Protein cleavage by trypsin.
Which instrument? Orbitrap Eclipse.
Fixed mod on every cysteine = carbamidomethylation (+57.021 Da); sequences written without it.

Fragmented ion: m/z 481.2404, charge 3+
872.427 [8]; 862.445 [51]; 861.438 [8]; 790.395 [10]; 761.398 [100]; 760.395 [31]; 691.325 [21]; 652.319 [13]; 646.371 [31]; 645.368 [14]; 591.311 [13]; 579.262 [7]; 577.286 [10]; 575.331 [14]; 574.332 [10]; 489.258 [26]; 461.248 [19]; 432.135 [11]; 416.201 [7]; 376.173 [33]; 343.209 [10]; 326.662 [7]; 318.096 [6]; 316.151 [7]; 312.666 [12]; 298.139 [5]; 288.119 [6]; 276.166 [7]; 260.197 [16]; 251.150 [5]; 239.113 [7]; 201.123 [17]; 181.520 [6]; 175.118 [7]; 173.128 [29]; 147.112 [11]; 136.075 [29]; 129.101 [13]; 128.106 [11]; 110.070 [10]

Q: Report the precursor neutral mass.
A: 1440.699 Da, where the mass equals 3 times (m/z − 1.00728).

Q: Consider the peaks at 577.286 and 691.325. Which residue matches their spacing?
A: The interval measures 114.039 and matches asparagine (N), residue mass 114.043.

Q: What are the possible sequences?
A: THHIYVNSDDIK
Probability: 99%

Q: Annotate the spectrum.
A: [(110.070, "imm. H"), (129.101, "y1-H2O"), (136.075, "imm. Y"), (147.112, "y1"), (239.113, "b2"), (260.197, "y2"), (318.096, "int SDD"), (326.662, "b5++"), (376.173, "b3"), (432.135, "int NSDD"), (489.258, "b4"), (577.286, "y5"), (652.319, "b5"), (691.325, "y6"), (790.395, "y7")]

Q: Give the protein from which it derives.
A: Pre-mRNA processing splicing factor PRP8 (PRP8, A0A125YYU2), residues 2289 to 2300.